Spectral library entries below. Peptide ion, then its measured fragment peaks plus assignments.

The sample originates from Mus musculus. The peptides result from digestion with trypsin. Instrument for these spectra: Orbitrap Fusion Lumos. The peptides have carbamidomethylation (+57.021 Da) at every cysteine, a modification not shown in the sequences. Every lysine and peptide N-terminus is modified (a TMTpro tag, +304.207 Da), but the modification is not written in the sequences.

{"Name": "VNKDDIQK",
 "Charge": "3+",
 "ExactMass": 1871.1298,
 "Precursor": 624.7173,
 "mz": [110.071,136.075,173.149,175.119,175.156,176.159,178.166,181.587,222.156,226.082,230.170,232.176,243.108,248.193,258.144,296.201,304.230,305.214,310.689,321.209,323.224,376.287,388.287,404.282,451.319,461.819,475.816,518.324,523.319,533.329,535.350,537.344,538.347,561.366,562.351,564.402,579.377,647.385,652.371,655.899,677.909,692.460,711.414,720.419,734.932,777.405,791.494,795.507,807.487,821.989,876.470,890.492,905.516,907.528,908.526,910.533,922.513,951.514,1003.524,1007.531,1018.542,1020.543,1025.559,1105.632,1108.642,1133.628,1137.639,1180.678,1199.696,1239.692,1249.669,1261.680,1266.697,1279.692,1283.709,1295.707,1308.716,1313.735,1408.791,1409.776,1412.803,1469.829,1480.827,1486.842,1534.832,1539.853,1544.867,1551.863,1553.856,1555.876,1557.877,1559.883,1561.892,1563.889,1567.927,1590.891,1697.985,1711.995,1716.009,1872.133],
 "int": [5,5,10,5,3,4,6,5,4,5,69,29,9,5,4,4,4,64,9,3,6,26,21,47,69,4,4,18,18,15,4,3,4,5,14,6,34,6,3,3,4,47,6,3,9,15,7,12,29,7,5,3,15,8,15,22,13,8,4,12,6,27,81,6,8,12,31,67,7,3,7,23,18,7,9,6,23,11,6,5,10,7,10,21,23,16,38,36,41,14,37,25,65,44,12,8,16,39,100,23],
 "assignment": ["","","","","","","","","","","","","","","","","","intact tag","","","","a1","","b1","y1","","b3^2","b2","","b4^2","","","","y2-18","y2-17","","y2","b6^2","","","y6^2","y3","b7^2","","y7^2","NKDD internal","","","y4","","","","","","","","y5","","","","","","","","","","","b5","","","","","","","","","","","","","","","","","","","","","","","","","","","","","","","","prec"]}
Certainty: secure

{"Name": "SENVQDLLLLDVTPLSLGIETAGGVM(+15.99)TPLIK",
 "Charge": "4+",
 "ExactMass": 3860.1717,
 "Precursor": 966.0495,
 "mz": [110.071,120.080,136.075,143.117,158.092,159.091,171.112,175.118,183.112,183.149,185.091,197.128,199.180,201.123,211.144,212.102,213.087,226.082,226.118,227.175,228.133,229.117,230.170,232.176,244.092,280.165,292.128,298.175,305.214,312.154,316.150,322.187,323.224,342.202,343.160,345.192,357.176,367.703,382.207,388.146,388.287,392.245,399.235,409.206,418.297,437.213,450.317,451.319,452.737,462.161,472.218,490.754,492.295,501.245,521.288,522.356,523.214,533.196,547.296,551.208,553.370,562.297,564.403,568.235,579.324,599.337,607.339,635.331,661.255,677.485,679.267,706.355,706.404,723.377,734.399,774.539,792.352,821.374,838.404,857.576,862.457,875.586,902.524,924.438,936.452,948.450,949.437,958.622,960.457,976.477,977.484,998.147,1002.497,1022.622,1090.568,1171.735,1203.651,1235.728,1316.735,1544.843],
 "int": [3,9,8,3,5,2,3,23,3,10,2,4,3,5,8,2,4,2,2,3,2,5,7,3,18,7,4,10,8,3,3,10,3,7,4,4,4,10,3,3,3,8,3,2,3,3,2,48,2,2,3,3,4,2,5,3,2,3,3,2,2,3,20,2,2,3,3,30,2,3,4,2,3,70,42,36,2,2,4,2,14,6,10,2,2,6,10,4,13,3,100,2,2,5,56,4,36,5,7,3],
 "assignment": ["","","","LG-28 internal","","","LG internal","","VT-18 internal","PL-28 internal","","","LL-28 internal","VT internal","PL internal","","","EN-18 internal","","LL internal","VQ internal","DL internal","","","EN internal","VTP-18 internal","","VTP internal","intact tag","","DVT internal","","","DLL internal","ENV internal","","QDL internal","","","","","b1","","","","","","y1","","","","","","","b2","","","","","","","","y2","","","","a3","b3","","y3","","","a4","","b4","y4","","","","y5-18","b5","y5","","","","","","y6-64","b6-17","","b6","","","y6","b7","y9-64","b8","y9","b9","b11"]}
Certainty: secure

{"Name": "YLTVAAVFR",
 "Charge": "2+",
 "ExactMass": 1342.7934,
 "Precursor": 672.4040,
 "mz": [120.080,158.092,175.119,190.097,230.170,242.149,305.160,305.214,322.187,343.197,391.242,421.255,426.760,440.282,468.277,492.292,563.329,581.361,662.397,664.397,682.408,763.447,763.466,781.477,852.513,876.528,923.550,1022.619,1039.591,1096.611,1112.628,1114.635,1143.651,1166.640,1170.653,1183.663,1187.676,1214.667,1343.799],
 "int": [2,2,9,2,3,1,4,2,2,1,1,1,2,3,5,2,2,3,3,4,6,3,4,5,6,5,6,1,2,1,1,5,6,2,12,23,100,8,26],
 "assignment": ["immonium F","y1-17","y1","","","VAA internal","y2-17","intact tag","y2","TVAA internal","","y3","","a1","b1","y4","y5","b2","y6","b3-18","b3","y7","b4-18","b4","b5","y8","b6","b7","","","","","","","","","","","prec"]}
Certainty: secure

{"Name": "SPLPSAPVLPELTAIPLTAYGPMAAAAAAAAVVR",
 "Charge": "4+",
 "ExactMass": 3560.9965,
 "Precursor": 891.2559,
 "mz": [120.080,136.075,138.054,167.081,169.133,175.118,183.149,197.128,199.107,211.143,227.102,230.169,238.118,242.149,243.097,268.165,276.166,294.181,305.214,310.212,312.191,320.708,340.186,356.181,376.251,383.228,392.246,418.298,423.222,425.202,441.232,443.213,444.292,451.319,470.281,486.302,489.335,494.260,503.350,512.271,515.328,550.387,554.245,560.372,574.386,586.365,599.387,602.382,614.382,625.354,657.403,663.471,689.414,698.454,701.298,728.440,731.498,768.456,772.334,785.486,786.466,799.477,802.497,818.529,829.512,833.411,833.577,839.492,857.503,870.514,898.570,913.602,940.456,941.551,949.565,954.555,980.644,1006.461,1006.587,1011.654,1053.544,1053.625,1082.689,1093.728,1119.671,1130.708,1135.645,1166.708,1169.642,1226.664,1232.755,1331.825,1389.725,1427.805,1460.764,1625.913,1627.017,1771.946,1782.038,1782.137],
 "int": [14,10,11,11,15,19,10,21,10,12,30,19,9,7,7,7,13,18,21,9,10,8,29,13,25,8,26,11,19,9,10,11,8,61,8,23,25,13,8,18,9,18,13,20,13,14,16,100,8,13,22,22,36,9,15,27,9,19,17,22,16,33,31,7,11,7,18,45,89,39,23,10,8,18,18,12,21,8,23,13,7,35,8,9,24,25,14,54,41,65,19,12,35,10,14,14,47,48,49,85],
 "assignment": ["","immonium Y","","","","y1","","","","","","","","AAV internal","","APV internal","","PLT-18 internal","intact tag","PVL internal","PLT internal","","LPE internal","","","TAIP internal","b1","","","","PELT internal","","y4","","","","","","","PELTA internal","y5","","","","a3","y6","","b3","","PELTAI internal","y7","","","","","y8","","b5-18","","","b5","y9","","","a6","","","b6-18","b6","y10","","","","y11","","b7","","","","","","b8","","","","","","b9","y13","y14","","","y15","","y16","","","y19","",""]}
Certainty: secure

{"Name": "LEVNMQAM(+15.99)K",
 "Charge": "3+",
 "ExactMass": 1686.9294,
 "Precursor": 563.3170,
 "mz": [110.071,120.081,136.075,138.055,149.074,155.081,158.092,159.091,167.055,167.081,169.097,170.092,173.149,175.119,176.160,181.097,183.113,197.128,201.123,214.118,217.081,218.096,226.155,229.064,229.167,230.170,232.177,244.093,248.194,254.147,260.106,271.173,273.682,294.177,299.681,302.192,304.230,305.214,321.209,322.687,323.224,362.235,376.232,376.288,379.262,388.288,390.303,392.246,404.282,406.262,418.298,434.256,440.282,449.303,450.317,451.319,461.304,462.299,468.277,490.294,508.341,519.345,534.356,546.357,547.340,569.325,578.374,598.354,603.380,605.393,614.383,615.383,618.414,640.398,644.368,646.408,668.393,669.391,700.431,715.438,716.426,719.388,721.404,732.454,759.448,760.450,768.459,786.467,791.458,800.494,863.493,874.472,891.492,931.498,968.623,970.481,970.629,1485.861,1527.750,1531.761],
 "int": [23,29,28,7,3,15,5,5,4,3,3,3,3,26,3,3,3,3,5,7,3,4,5,4,3,46,7,3,4,9,5,6,7,4,5,5,3,56,6,6,18,18,4,4,7,27,10,4,12,6,47,7,8,5,7,87,6,9,11,64,40,13,52,5,100,11,7,12,9,80,5,6,11,3,37,49,6,14,3,9,8,5,9,16,4,90,4,14,3,5,6,3,8,8,6,3,5,21,5,14],
 "assignment": ["","","","","","","","","","","","","","","","","","","","","","","","","","","","","","","","","","","y2^2","","","intact tag","","","","","","","","","a1","","","","b1","","","","","y1","","","","","","a2","y2-64","","b2","","","y2","","y3-64","","","a3","","","b3","","y3","","","","","","a4","","b4","","","","","a5","b5-17","b5","","","","","","",""]}
Certainty: secure

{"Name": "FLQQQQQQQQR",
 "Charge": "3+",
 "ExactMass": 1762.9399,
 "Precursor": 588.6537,
 "mz": [110.071,112.087,115.086,116.070,120.080,136.075,146.092,157.108,158.092,175.119,185.092,195.076,199.107,201.123,211.119,212.103,223.071,226.081,226.118,227.102,230.170,232.176,239.113,240.097,240.154,242.150,247.144,248.193,257.124,273.119,286.151,303.177,305.214,312.145,323.224,333.209,351.129,354.140,367.172,368.156,376.251,388.287,404.279,409.197,424.287,427.208,431.235,433.272,434.256,451.319,452.282,462.161,508.340,522.356,537.371,542.267,548.371,559.294,564.403,565.366,580.362,582.392,591.303,591.341,635.350,662.378,665.429,669.341,670.325,679.430,687.351,693.424,704.389,709.404,710.451,745.419,775.461,781.362,797.398,798.383,805.452,815.409,821.482,847.451,909.417,926.442,943.468,948.521,949.540,1000.525,1003.567,1004.539,1021.561,1037.476,1050.561,1054.500,1071.525,1177.682,1453.780,1607.902],
 "int": [8,2,2,2,3,5,4,1,5,35,2,2,2,2,2,4,2,1,2,2,11,2,8,21,2,2,2,2,9,3,4,7,20,3,7,38,9,2,4,8,2,7,3,6,14,4,8,3,6,25,69,3,2,2,5,4,2,11,4,41,2,5,1,3,6,7,3,2,5,2,15,21,1,2,2,3,7,2,3,7,2,18,5,2,4,6,9,3,2,3,2,8,100,2,2,3,5,29,1,2],
 "assignment": ["","immonium R-17","","","immonium F","","","y1-18","y1-17","y1","","","","","","","","","","","","","","","","","","","","","y2-17","y2","intact tag","","","","","","","","","","","","a1","","y3","","","","b1","","","","a2","y4-17","","y4","","b2","","","","","","","a3","","y5-17","","y5","b3","","","","","","","","y6-17","","y6","b4","","","y7-17","y7","","b5","","","","","","","y8-17","y8","","",""]}
Certainty: secure